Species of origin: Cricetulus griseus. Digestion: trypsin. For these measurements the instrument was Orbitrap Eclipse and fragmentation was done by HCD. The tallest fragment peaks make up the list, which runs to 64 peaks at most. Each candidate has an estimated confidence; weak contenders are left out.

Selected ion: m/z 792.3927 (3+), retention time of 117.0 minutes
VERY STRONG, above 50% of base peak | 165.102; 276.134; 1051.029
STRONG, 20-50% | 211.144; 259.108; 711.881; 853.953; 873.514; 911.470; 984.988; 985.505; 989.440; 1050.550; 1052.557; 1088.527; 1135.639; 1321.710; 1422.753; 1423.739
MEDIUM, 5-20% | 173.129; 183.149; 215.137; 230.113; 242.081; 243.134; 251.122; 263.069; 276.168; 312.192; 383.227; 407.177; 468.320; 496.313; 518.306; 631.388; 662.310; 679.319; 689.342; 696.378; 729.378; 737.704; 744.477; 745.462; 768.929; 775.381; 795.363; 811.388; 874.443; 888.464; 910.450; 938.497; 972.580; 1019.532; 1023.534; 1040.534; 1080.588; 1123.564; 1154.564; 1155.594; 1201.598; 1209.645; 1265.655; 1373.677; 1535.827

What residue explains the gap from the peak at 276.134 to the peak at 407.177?
Difference 131.043, in line with methionine (M) (residue mass 131.040).

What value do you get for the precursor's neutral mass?
The neutral mass is 2374.156 Da, from (m/z − 1.00728) × 3.

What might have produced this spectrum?
FQMFDGNITGEYVELLTNRK
Est. probability: 0.99

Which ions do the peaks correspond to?
b2-NH3	259.108
b2	276.134
b3	407.177
y4	518.306
y5	631.388
y12^2	711.881
y6	744.477
y15^2	853.953
y7	873.514
y16^2	911.470
y8	972.580
y9	1135.639
y11	1321.710
y12	1422.753
y13	1535.827

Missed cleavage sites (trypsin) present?
Yes; the enzyme missed 1, after R19.